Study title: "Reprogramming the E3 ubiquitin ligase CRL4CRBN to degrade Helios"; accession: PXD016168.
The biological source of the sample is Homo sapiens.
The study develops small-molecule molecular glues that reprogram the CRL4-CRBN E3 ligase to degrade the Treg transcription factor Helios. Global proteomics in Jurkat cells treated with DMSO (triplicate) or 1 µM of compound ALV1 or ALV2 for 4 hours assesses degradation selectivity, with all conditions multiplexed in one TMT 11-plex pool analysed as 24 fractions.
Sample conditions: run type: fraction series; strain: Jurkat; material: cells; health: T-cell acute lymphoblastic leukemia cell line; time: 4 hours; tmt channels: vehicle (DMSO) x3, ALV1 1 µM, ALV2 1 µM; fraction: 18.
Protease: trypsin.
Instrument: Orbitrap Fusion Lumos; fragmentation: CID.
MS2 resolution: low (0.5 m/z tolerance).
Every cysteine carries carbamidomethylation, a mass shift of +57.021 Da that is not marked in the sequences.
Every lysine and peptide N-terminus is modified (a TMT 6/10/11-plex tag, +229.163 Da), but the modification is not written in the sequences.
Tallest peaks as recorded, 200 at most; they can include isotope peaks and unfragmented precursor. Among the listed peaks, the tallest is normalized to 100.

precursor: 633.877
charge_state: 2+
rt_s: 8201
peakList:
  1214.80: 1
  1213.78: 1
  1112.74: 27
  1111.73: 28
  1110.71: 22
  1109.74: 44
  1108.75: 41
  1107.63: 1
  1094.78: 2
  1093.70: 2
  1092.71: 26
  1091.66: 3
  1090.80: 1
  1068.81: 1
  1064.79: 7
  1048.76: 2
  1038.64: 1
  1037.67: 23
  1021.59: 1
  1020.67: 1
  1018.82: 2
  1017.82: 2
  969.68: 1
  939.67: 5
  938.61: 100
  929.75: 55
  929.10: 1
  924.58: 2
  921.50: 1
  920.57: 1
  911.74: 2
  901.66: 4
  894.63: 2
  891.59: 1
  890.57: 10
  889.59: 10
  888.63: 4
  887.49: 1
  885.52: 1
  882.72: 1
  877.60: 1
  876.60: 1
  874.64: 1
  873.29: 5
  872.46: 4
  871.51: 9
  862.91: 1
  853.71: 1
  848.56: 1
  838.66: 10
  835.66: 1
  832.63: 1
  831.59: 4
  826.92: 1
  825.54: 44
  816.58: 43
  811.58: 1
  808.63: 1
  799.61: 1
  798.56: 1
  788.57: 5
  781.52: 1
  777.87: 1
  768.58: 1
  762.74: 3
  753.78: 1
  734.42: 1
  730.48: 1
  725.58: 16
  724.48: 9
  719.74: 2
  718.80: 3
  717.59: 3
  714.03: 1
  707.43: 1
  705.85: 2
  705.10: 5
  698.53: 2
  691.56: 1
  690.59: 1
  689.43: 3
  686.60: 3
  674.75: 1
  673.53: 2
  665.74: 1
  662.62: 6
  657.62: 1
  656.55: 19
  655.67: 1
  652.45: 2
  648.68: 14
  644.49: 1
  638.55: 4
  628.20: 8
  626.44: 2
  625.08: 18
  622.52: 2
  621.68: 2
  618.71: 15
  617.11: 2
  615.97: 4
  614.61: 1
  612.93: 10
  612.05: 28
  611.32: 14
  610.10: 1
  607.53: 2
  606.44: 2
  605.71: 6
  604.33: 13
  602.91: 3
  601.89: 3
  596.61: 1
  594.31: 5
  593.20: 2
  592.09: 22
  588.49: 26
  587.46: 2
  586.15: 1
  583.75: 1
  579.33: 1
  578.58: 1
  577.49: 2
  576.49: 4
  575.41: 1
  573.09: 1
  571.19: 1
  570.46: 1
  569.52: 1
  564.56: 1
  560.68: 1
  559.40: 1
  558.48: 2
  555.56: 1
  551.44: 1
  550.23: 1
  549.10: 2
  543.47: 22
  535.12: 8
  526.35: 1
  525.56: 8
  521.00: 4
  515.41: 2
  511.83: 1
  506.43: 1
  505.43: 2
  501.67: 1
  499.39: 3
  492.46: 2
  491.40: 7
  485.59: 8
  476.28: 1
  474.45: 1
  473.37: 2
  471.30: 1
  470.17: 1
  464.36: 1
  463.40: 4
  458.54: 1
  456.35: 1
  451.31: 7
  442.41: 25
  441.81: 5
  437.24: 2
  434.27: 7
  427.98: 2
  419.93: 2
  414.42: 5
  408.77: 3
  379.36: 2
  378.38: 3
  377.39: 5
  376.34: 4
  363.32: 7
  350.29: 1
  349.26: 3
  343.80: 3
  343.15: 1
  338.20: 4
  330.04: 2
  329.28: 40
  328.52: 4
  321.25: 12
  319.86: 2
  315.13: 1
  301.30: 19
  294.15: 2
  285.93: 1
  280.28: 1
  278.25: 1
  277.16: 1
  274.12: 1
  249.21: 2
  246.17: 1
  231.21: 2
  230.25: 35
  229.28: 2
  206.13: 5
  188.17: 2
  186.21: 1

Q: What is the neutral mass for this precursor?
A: 1265.739 Da, calculated as (m/z − 1.00728) × 2.

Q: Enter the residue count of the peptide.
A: Its length is 8 residues.

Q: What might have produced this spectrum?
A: {"VITLCLYR": "secure, 99%"}

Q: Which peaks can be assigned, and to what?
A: 301.30: a1 | 321.25: y2-NH3 | 329.28: b1 | 338.20: y2 | 414.42: a2 | 434.27: y3-NH3 | 442.41: b2 | 451.31: y3 | 525.56: b3-H2O | 543.47: b3 | 594.31: y4-NH3 | 611.32: y4 | 625.08: prec-H2O(2+) | 638.55: b4-H2O | 656.55: b4 | 657.62: b4+i | 724.48: y5 | 788.57: a5 | 816.58: b5 | 825.54: y6 | 901.66: a6 | 911.74: b6-H2O | 929.75: b6 | 938.61: y7 | 939.67: y7+i | 1092.71: b7 | 1093.70: b7+i

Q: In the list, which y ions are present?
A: y2, y3, y4, y5, y6 and y7.

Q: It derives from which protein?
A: Cleavage and polyadenylation specificity factor subunit 1 (CPSF1, Q10570), residues 695 to 702.

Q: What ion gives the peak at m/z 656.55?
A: Assignment for m/z 656.55: b4, i.e. the first 4 residues (VITL), charge 1+.

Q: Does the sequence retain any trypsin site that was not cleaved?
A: Count: 0.